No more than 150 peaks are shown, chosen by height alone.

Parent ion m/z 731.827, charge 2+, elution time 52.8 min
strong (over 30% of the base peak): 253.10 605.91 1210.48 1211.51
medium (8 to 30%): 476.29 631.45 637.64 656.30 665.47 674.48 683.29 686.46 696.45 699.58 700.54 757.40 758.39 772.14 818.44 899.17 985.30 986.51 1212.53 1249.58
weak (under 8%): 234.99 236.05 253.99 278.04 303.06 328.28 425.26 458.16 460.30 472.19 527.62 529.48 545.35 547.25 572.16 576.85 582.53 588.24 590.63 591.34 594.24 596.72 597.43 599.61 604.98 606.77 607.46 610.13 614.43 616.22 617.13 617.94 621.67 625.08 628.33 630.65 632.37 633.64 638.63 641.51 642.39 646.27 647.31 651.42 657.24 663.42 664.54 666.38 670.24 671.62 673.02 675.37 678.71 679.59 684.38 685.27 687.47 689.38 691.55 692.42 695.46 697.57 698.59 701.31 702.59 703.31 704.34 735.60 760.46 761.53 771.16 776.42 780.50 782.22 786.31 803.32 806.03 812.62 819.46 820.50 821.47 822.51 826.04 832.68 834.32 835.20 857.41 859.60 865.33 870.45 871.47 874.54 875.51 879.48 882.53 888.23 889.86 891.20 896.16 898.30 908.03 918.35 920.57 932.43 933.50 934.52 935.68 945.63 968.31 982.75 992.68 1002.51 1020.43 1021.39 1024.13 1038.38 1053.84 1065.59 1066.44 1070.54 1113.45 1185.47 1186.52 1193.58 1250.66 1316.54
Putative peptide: DHPQSYFYFMK
ID confidence: 0.99
Molecular formula: C70H91N15O18S; Calculated monoisotopic mass: 1461.6387 Da; Bond coverage: 8 of 10; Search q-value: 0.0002; Source protein: Glucosamine-6-phosphate isomerase (TCDM_02681, V5BVI6); Species: Trypanosoma cruzi
Fragment matches: 1210.48 (y9); 1211.51 (y9 iso1); 605.91 (y9^2); 253.10 (b2); 665.47 (y10-H2O^2); 985.30 (y7); 674.48 (y10^2); 1020.43 (b8-H2O); 588.24 (y4); 1113.45 (y8); 1185.47 (b9); 1038.38 (b8); 278.04 (y2); 425.26 (y3); 1186.52 (b9 iso1); 1316.54 (b10)

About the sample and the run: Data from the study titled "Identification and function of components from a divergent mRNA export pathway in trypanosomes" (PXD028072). Source species: Trypanosoma cruzi Dm28c. Conditions of this sample: strain: Dm28c; genotype: wild type. Proteins were subjected to digestion with trypsin. Measurements were performed with LTQ Orbitrap XL ETD as the instrument. Fragments were measured at unit resolution, so match them within 0.5 m/z.